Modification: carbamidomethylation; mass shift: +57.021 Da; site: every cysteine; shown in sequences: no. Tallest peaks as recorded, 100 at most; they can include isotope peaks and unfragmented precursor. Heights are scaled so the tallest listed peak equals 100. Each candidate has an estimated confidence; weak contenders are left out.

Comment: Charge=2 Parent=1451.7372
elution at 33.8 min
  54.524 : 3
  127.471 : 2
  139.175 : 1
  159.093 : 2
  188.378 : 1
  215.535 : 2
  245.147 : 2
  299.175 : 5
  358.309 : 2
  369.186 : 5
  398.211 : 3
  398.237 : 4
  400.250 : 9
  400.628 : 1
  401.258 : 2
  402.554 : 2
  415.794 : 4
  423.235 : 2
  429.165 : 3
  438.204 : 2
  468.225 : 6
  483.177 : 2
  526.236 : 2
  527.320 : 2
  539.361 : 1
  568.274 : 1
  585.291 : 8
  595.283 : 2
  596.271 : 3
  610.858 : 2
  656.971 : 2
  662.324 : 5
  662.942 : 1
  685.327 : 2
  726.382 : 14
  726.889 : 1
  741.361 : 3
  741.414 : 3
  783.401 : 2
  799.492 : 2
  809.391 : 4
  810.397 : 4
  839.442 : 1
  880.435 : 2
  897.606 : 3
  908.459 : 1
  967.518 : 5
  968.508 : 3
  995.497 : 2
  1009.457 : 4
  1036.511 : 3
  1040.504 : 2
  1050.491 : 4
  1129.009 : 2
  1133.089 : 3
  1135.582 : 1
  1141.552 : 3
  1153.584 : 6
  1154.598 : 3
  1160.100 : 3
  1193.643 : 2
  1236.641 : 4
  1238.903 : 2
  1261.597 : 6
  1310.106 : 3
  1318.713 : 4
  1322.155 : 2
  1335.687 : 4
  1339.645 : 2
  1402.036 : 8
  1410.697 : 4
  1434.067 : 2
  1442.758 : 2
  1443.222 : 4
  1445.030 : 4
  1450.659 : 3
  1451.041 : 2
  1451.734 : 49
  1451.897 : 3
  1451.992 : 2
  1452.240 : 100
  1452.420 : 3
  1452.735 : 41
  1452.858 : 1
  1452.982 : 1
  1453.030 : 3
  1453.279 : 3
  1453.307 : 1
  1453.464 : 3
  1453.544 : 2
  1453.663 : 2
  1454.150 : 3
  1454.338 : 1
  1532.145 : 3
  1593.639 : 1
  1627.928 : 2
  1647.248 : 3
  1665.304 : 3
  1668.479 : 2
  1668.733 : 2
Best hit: IIGGQDAALGAWPWMVSLQVFTYHNK
Confidence: 0.90
PTMs: none
Precursor error: -1.3 ppm
Protein: Acrosin (ACR, F6ZRT9)
Location: 43-68
Taxon: Equus caballus
Order not shown by the fragments: I1-D6, L9-A11, P13-M15, S17-L18, T22-Y23, H24-K26
Peak annotations:
precursor²⁺ 13C: 1452.240
precursor²⁺: 1451.734
precursor²⁺ 13C2: 1452.735
b8: 726.382
b12: 1153.584
y5: 662.324
b11: 967.518
y11: 1335.687
precursor-NH3²⁺: 1443.222
y10: 1236.641
y6: 809.391
y8: 1036.511
y3: 398.211
y20²⁺: 1160.100
y16-NH3²⁺: 995.497
precursor-H2O²⁺: 1442.758
imm. W: 159.093
b12-H2O: 1135.582
y7: 908.459

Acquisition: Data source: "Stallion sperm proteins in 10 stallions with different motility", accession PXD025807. The biological material was derived from Equus caballus. Sample conditions: material: spermatozoa; method: reversed-phase UHPLC, positive ESI, Q-TOF, auto MS/MS, label-free. The protein sample was treated with trypsin for digestion. Acquired with CID fragmentation.